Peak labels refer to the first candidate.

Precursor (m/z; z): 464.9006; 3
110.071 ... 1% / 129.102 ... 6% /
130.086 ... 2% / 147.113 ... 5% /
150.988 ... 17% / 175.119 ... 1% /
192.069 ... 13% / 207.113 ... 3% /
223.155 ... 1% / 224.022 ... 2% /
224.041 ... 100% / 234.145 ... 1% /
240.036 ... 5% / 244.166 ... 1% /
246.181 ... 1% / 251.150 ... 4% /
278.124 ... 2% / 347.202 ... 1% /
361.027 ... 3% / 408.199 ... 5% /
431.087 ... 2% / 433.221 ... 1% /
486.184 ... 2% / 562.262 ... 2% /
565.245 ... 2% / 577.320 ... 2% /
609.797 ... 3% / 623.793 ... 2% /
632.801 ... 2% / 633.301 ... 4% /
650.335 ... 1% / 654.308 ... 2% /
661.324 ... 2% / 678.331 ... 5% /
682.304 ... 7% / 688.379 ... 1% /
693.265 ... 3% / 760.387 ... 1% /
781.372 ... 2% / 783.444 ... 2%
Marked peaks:
| m/z | ion |
|---|---|
| 147.11 | y1 |
| 661.32 | y5 |
| 760.39 | y6 |
| 433.22 | b3 |
| 562.26 | b4 |
| 633.30 | b5 |
| 623.79 | b10++ |
| 129.10 | y1-H2O |
| 130.09 | y1-NH3 |
| 609.80 | y10-H2O++ |
Call: RFEEAVDRNEK
Estimated probability: 0.90
Formula: C58H93N19O21
Matched intensity: 13%
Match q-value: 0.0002
Residues the ladder does not order: R1-E3, D7-E10

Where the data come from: Recorded for this sample: organism: Saccharomyces cerevisiae. The sample was digested using trypsin. Note that fragmentation was by HCD.